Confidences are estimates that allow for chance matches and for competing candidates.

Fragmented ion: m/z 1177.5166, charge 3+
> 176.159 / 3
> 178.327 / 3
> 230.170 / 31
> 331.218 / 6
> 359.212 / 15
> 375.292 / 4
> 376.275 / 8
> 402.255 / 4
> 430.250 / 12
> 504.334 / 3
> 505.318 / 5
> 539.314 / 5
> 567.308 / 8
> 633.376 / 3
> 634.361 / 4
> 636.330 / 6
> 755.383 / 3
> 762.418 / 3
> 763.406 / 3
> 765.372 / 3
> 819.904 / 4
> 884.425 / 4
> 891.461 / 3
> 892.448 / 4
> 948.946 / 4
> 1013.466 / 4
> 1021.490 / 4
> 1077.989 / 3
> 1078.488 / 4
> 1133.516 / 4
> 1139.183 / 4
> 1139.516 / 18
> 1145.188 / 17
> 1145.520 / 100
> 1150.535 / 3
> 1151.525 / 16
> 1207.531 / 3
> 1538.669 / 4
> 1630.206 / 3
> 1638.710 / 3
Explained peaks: {"230.170": "whole tag", "376.275": "y1", "505.318": "y2", "634.361": "y3", "763.406": "y4", "892.448": "y5", "1021.490": "y6", "1133.516": "y7-NH3", "1150.535": "y7"}
Possible peptides:
- [TMT6plex]-QAHS[Phospho]EEEK[TMT6plex]EEEEEEEEEEEEEK[TMT6plex] 0.90
Modifications: a TMT 6/10/11-plex tag on the N-terminus, phosphorylation on S4, a TMT 6/10/11-plex tag on K8 and a TMT 6/10/11-plex tag on K22
Calculated mass: 3529.5237 Da
Matched intensity: 19%
Bonds covered: 7 of 21
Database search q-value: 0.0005
From protein: Histidine rich calcium binding protein (Hrc, G5E8J6)
Location: 539-560
Protein's organism: Mus musculus
Residues whose order the peaks leave open: Q1-E15

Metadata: The sample was prepared from Mus musculus. The sample: strain: C57BL/6J; material: quadriceps muscle; extract: TiO2 phosphopeptide enrichment (acetyl-lysine flow-through); sex: male; mixed groups: young, aged, aged + Corylin, pooled reference. The proteins were cleaved with trypsin. Source instrument: Orbitrap Fusion Lumos.